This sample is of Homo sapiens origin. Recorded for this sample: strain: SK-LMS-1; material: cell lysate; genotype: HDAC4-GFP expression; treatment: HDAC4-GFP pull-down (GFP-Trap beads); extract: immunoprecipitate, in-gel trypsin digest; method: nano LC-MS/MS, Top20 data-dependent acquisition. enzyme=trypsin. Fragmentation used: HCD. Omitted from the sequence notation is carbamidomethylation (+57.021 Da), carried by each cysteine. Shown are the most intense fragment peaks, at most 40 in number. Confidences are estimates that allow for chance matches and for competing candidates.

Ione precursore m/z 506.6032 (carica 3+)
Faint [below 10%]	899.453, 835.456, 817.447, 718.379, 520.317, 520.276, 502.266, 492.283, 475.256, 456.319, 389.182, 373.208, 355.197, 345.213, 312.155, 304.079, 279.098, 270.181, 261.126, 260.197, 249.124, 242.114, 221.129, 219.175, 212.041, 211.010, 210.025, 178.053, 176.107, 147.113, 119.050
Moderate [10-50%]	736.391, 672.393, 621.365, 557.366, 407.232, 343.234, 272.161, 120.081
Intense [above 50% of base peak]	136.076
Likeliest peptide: FTTGLVYDTLM[Oxidation]LK (almost certain)
Elemental formula: C70H112N14O21S | Explained intensity: 82% | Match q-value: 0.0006 | Taxon: Homo sapiens | Precursor neutral mass: 1516.788 Da | Order not shown by the fragments: F1-T2, T3-L5
Explained peaks:
120.081 F immonium
136.076 Y immonium
147.113 y(1)+
221.129 a(2)+
249.124 b(2)+
260.197 y(2)+
261.126 int(LM[Oxidation])
270.181 int(GLV)
272.161 int(TGL)
279.098 int(YD)
343.234 y(3)-CH4SO+
373.208 int(TTGL)
389.182 b(4)-H2O+
407.232 y(3)+
456.319 y(4)-CH4SO+
475.256 int(TLM[Oxidation]L)
492.283 a(5)+
502.266 b(5)-H2O+
520.276 b(5)+
520.317 y(4)+
557.366 y(5)-CH4SO+
621.365 y(5)+
672.393 y(6)-CH4SO+
718.379 y(6)-H2O+
736.391 y(6)+
835.456 y(7)-CH4SO+
899.453 y(7)+